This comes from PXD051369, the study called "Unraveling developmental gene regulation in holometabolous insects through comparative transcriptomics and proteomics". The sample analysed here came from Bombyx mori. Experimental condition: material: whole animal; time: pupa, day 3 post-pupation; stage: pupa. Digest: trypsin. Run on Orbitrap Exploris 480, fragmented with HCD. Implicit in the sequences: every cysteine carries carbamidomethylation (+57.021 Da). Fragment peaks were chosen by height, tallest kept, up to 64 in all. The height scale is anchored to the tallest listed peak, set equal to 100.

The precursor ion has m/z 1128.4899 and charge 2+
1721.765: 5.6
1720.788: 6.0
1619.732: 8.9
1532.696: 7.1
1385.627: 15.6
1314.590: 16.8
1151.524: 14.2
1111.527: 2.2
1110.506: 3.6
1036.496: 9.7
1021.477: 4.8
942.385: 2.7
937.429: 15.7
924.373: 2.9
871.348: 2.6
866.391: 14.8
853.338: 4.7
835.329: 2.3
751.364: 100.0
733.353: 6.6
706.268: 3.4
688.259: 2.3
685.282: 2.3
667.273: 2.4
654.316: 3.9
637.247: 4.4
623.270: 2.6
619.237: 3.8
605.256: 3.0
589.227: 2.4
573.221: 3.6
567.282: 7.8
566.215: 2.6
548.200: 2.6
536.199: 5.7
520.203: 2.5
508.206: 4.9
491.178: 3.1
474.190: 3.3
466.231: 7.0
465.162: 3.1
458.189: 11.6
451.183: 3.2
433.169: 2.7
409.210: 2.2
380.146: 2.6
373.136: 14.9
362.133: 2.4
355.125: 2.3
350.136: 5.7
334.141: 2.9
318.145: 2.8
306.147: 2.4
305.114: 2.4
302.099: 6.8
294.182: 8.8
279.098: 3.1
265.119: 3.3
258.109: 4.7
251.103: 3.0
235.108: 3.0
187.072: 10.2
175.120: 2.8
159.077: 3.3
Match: ADADYTSFAYDVADPSTGDFK, 99%
Modified residues: none | Precursor mass error: +4.9 ppm | Explained intensity: 86% | Cleavages seen: 18 of 20 | From protein: Putative cuticle protein (BmorCPR59, C0H6Q1) | Residues: 28-48 | Taxon: Bombyx mori
Assignments:
| m/z | ion |
|---|---|
| 294.182 | y2 |
| 409.210 | y3 |
| 466.231 | y4 |
| 567.282 | y5 |
| 654.316 | y6 |
| 751.364 | y7 |
| 866.391 | y8 |
| 937.429 | y9 |
| 1036.496 | y10 |
| 1151.524 | y11 |
| 1314.590 | y12 |
| 1385.627 | y13 |
| 1532.696 | y14 |
| 1619.732 | y15 |
| 1720.788 | y16 |
| 187.072 | b2 |
| 258.109 | b3 |
| 373.136 | b4 |
| 536.199 | b5 |
| 637.247 | b6 |
| 871.348 | b8 |
| 942.385 | b9 |
| 733.353 | y7-H2O |
| 355.125 | b4-H2O |
| 619.237 | b6-H2O |
| 706.268 | b7-H2O |
| 853.338 | b8-H2O |
| 924.373 | b9-H2O |
| 159.077 | a2 |
| 508.206 | a5 |
| 235.108 | int. SF |
| 251.103 | int. DY-CO |
| 265.119 | int. YT |
| 279.098 | int. DY |
| 302.099 | int. DAD |
| 306.147 | int. SFA |
| 350.136 | int. ADY |
| 362.133 | int. DYT-H2O |
| 380.146 | int. DYT |
| 451.183 | int. ADYT |
| 458.189 | int. PSTGD |
| 465.162 | int. DADY |
| 605.256 | int. PSTGDF |